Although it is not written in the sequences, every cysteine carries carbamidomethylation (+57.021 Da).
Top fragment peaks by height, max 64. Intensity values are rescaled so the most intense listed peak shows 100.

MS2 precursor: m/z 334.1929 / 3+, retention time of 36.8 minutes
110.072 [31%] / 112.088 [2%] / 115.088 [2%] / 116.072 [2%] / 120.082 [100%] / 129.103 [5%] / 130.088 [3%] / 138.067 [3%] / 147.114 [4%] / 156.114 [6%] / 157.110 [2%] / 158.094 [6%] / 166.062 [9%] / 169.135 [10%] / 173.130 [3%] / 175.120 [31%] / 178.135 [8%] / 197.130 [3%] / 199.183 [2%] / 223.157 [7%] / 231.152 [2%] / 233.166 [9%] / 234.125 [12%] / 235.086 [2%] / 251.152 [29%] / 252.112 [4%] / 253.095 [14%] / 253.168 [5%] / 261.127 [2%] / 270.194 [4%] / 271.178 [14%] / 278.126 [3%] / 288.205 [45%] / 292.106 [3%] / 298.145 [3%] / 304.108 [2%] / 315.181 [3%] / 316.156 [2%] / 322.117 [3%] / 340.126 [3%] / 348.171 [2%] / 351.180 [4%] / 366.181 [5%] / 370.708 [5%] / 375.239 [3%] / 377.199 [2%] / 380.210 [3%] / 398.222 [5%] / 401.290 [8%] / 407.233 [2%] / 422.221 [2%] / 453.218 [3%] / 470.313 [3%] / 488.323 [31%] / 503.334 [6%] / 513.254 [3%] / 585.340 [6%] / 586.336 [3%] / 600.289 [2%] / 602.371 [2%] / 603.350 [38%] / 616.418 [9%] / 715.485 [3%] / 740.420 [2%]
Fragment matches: y1 = 175.120, y2 = 288.205, y3 = 401.290, y4 = 488.323, y5 = 603.350, y6++ = 370.708, b3 = 398.222, b4 = 513.254, y1-H2O = 157.110, y1-NH3 = 158.094, y2-H2O = 270.194, y2-NH3 = 271.178, y4-H2O = 470.313, y5-H2O = 585.340, b3-H2O = 380.210, a2 = 233.166, int LH-CO = 223.157, int LH = 251.152, int HN[Deamidated] = 253.095, int HN[Deamidated]S-H2O = 322.117, int HN[Deamidated]S = 340.126, int LHN[Deamidated] = 366.181, immonium H = 110.072, immonium R-NH3 = 112.088, immonium F = 120.082
Interpretation: FLHN[Deamidated]SILR (99%)
PTMs: deamidation on N4
Chemical formula: C46H73N13O12
Monoisotopic mass: 999.5502 Da
Error: +6.7 ppm
Intensity explained: 73%
Cleavages seen: 6 of 7
Organism: Homo sapiens
Precursor neutral mass: 999.557 Da

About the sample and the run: The sample under study is from Homo sapiens. Protease used: trypsin. Peptide fragmentation: HCD.